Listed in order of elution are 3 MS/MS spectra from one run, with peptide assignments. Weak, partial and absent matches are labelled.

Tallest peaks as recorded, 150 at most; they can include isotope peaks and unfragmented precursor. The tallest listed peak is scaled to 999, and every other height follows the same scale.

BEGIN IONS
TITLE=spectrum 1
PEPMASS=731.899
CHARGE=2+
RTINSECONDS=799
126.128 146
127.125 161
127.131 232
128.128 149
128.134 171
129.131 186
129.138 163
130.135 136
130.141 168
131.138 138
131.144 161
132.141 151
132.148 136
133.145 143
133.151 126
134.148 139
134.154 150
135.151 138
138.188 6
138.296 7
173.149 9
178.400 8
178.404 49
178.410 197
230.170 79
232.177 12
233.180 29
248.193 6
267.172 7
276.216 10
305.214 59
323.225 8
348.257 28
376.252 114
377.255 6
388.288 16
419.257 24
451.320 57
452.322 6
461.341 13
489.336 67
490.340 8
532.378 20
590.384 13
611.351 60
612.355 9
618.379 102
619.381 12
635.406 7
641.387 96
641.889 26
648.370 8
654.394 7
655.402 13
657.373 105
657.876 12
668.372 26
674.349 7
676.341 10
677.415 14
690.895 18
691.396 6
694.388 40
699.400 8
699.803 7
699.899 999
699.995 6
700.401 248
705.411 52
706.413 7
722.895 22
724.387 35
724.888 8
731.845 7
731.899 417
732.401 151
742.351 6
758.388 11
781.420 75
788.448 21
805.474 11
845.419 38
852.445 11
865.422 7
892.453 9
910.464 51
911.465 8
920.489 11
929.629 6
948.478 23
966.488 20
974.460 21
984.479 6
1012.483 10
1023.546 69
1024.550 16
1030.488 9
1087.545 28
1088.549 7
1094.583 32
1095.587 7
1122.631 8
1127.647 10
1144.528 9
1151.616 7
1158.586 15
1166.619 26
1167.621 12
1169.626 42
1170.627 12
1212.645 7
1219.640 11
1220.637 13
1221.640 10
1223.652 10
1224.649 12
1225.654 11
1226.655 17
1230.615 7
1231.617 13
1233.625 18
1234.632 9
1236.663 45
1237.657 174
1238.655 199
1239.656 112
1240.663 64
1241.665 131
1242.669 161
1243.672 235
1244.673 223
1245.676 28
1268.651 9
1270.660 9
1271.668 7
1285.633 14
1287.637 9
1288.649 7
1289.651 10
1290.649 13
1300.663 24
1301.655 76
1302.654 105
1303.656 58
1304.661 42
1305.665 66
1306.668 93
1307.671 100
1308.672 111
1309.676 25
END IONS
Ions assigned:
451.32  y1 +K(+304.21)
611.35  y2 +C(+57.02)
758.39  y3 +M(+15.99)
845.42  y4 +S
974.46  y5 +E
1087.55  y6 +L
376.25  b1 +(+304.21)-A
489.34  b2 +L
618.38  b3 +E
705.41  b4 +S
852.45  b5 +M(+15.99)
1012.48  b6 +C(+57.02)
694.39  y3-CH4SO
781.42  y4-CH4SO
910.46  y5-CH4SO
1023.55  y6-CH4SO
788.45  b5-CH4SO
948.48  b6-CH4SO
348.26  a1
461.34  a2
590.38  a3
677.42  a4
984.48  a6
699.90  precursor-CH4SO²⁺
722.90  precursor-H2O²⁺
731.90  precursor²⁺
305.21  intact tag
126.13  tag reporter
127.13  tag reporter
127.13  tag reporter
128.13  tag reporter
128.13  tag reporter
129.13  tag reporter
129.14  tag reporter
130.14  tag reporter
130.14  tag reporter
131.14  tag reporter
131.14  tag reporter
132.14  tag reporter
132.15  tag reporter
133.15  tag reporter
133.15  tag reporter
134.15  tag reporter
134.15  tag reporter
135.15  tag reporter
377.26  b1 13C
452.32  y1 13C
490.34  b2 13C
612.36  y2 13C
619.38  b3 13C
700.40  precursor-CH4SO²⁺ 13C
706.41  b4 13C
732.40  precursor²⁺ 13C
911.47  y5-CH4SO 13C
1024.55  y6-CH4SO 13C
1088.55  y6 13C
Matches:
1) (+304.21)-ALESM(+15.99)C(+57.02)K(+304.21) (prob. 90%)
Calculated monoisotopic mass: 1461.7817 Da; Bonds covered: 6 of 6; Measured neutral mass: 1461.783 Da; Specificity: one end was not made by the enzyme; Residues whose order the peaks leave open: none

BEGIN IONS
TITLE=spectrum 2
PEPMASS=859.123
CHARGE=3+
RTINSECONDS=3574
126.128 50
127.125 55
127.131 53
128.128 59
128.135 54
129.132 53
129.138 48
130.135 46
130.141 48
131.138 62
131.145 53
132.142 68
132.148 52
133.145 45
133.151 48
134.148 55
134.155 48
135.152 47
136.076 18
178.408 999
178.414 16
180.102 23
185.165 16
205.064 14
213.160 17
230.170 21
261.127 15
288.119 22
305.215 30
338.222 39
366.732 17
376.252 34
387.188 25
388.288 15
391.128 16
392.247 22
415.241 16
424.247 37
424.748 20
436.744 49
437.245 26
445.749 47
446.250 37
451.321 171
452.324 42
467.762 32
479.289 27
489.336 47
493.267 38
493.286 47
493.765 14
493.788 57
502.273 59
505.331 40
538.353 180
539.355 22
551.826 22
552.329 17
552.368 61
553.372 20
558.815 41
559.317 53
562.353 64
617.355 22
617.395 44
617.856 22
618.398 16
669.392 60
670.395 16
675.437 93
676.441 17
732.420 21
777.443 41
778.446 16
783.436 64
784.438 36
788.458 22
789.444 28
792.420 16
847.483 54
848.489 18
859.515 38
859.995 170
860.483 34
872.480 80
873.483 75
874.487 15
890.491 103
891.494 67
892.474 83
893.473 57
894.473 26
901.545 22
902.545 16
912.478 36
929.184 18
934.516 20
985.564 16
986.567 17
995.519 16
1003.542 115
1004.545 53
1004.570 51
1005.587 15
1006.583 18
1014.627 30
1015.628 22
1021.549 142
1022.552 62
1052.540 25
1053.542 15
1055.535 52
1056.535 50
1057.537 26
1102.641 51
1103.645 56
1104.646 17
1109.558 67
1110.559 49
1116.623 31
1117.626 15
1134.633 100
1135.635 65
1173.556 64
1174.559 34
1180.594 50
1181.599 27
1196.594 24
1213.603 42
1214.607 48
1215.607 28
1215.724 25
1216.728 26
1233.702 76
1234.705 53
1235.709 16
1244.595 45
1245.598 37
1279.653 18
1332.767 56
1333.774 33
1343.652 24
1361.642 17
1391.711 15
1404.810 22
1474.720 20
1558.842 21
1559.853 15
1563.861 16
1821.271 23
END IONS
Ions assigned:
451.32  y1 +K(+304.21)
552.37  y2 +T
777.44  y5 +D(-18.01)GA
892.47  y6 +D
1055.54  y7 +Y
1213.60  y9 +GT
376.25  b1 +(+304.21)-A
489.34  b2 +I
617.40  b3 +Q
732.42  b4 +D
789.44  b5 +G
890.49  b6 +T
1102.64  b8 +IV
1215.72  b9 +L
872.48  b6-H2O
985.56  b7-H2O
136.08  immonium Y
305.22  intact tag
126.13  tag reporter
127.13  tag reporter
127.13  tag reporter
128.13  tag reporter
128.14  tag reporter
129.13  tag reporter
129.14  tag reporter
130.14  tag reporter
130.14  tag reporter
131.14  tag reporter
131.15  tag reporter
132.14  tag reporter
132.15  tag reporter
133.15  tag reporter
133.15  tag reporter
134.15  tag reporter
134.16  tag reporter
135.15  tag reporter
452.32  y1 13C
553.37  y2 13C
618.40  b3 13C
778.45  y5 13C
873.48  b6-H2O 13C
874.49  b6-H2O 13C2
891.49  b6 13C
893.47  y6 13C
894.47  y6 13C2
986.57  b7-H2O 13C
1056.54  y7 13C
1057.54  y7 13C2
1103.65  b8 13C
1104.65  b8 13C2
1214.61  y9 13C
1215.61  y9 13C2
1216.73  b9 13C
Matches:
1) (+304.21)-AIQDGTIVLM(+15.99)GTYDD(-18.01)GATK(+304.21) (prob. 80%)
2) (+304.21)-AIQDGTIVLM(+15.99)GTYD(-18.01)DGATK(+304.21) (prob. 5%)
Taxon: Homo sapiens; Measured neutral mass: 2574.347 Da

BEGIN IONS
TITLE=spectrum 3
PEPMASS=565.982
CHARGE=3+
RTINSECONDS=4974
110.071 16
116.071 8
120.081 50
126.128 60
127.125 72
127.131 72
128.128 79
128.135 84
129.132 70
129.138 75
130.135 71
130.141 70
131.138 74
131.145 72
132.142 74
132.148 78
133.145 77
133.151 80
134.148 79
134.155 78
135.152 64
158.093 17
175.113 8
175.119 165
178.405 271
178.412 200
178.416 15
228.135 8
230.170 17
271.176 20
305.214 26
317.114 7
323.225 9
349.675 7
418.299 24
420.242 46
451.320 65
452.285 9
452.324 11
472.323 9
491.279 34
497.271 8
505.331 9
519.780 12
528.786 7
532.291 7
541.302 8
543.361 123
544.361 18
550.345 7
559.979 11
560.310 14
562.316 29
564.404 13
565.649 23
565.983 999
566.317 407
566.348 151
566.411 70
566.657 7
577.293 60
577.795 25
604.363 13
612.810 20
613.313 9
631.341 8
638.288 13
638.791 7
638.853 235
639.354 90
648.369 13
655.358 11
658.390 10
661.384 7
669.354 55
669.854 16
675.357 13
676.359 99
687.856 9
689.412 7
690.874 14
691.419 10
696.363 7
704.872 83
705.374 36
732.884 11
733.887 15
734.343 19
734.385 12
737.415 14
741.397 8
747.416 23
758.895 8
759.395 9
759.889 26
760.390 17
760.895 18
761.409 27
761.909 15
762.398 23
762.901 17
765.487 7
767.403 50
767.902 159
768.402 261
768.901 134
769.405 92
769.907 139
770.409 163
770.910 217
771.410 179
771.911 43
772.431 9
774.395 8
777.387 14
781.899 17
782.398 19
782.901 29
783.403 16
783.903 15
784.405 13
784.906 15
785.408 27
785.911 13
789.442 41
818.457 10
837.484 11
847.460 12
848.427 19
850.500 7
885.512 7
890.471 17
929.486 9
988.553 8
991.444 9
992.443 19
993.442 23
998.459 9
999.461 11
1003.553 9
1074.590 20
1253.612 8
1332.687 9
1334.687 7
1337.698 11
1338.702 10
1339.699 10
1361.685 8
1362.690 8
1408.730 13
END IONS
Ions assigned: no assignments
Matches: no peptide assigned
Measured neutral mass: 1694.924 Da

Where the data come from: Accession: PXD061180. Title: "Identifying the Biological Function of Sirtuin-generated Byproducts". Sample source (organism): Homo sapiens. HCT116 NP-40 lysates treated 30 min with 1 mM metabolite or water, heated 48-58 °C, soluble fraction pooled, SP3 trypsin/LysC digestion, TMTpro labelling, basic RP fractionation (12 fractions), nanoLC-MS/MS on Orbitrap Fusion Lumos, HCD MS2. Recorded for this sample: strain: HCT116; material: cell lysate; extract: soluble fraction after 48-58 °C heat gradient; multiplexed treatments: water control, O-acetyl-ADP-ribose, ADP-ribose, nicotinamide, NAD, AMP (1 mM each). Digestion protease: trypsin. The instrument was Orbitrap Fusion Lumos, and the fragmentation method was HCD.